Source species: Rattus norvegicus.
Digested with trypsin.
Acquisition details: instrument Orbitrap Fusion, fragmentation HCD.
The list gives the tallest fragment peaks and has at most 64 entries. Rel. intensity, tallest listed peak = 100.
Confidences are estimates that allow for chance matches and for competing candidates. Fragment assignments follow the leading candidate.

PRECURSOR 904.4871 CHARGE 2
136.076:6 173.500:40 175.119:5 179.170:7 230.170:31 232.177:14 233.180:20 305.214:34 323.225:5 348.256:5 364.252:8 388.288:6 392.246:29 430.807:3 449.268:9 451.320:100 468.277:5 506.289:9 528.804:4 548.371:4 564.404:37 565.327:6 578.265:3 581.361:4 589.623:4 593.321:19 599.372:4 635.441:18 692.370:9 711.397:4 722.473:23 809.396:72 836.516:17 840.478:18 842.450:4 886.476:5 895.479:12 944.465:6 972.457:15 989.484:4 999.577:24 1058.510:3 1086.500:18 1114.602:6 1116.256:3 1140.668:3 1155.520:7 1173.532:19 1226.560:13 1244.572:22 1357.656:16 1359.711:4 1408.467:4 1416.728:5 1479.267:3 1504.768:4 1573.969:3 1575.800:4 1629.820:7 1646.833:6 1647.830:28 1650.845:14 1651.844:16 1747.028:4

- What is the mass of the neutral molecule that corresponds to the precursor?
  1806.960 Da, from (m/z − 1.00728) × 2.

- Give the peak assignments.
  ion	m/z
y1	451.320
y2	564.404
y3	635.441
y4	722.473
y5	836.516
y6	999.577
y7	1114.602
y10	1359.711
y11	1416.728
b1	392.246
b2	449.268
b3	506.289
b4	593.321
b6	809.396
b7	972.457
b8	1086.500
b9	1173.532
b10	1244.572
b11	1357.656
b9-H2O	1155.520
b10-H2O	1226.560
a1	364.252
a4	565.327
a7	944.465
a8	1058.510
precursor-H2O++	895.479
imm(Y)	136.076
whole tag	305.214

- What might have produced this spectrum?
  [+304.2071]-SGGSTDYNSALK[+304.2071] (99%)

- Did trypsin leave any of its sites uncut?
  No site was missed.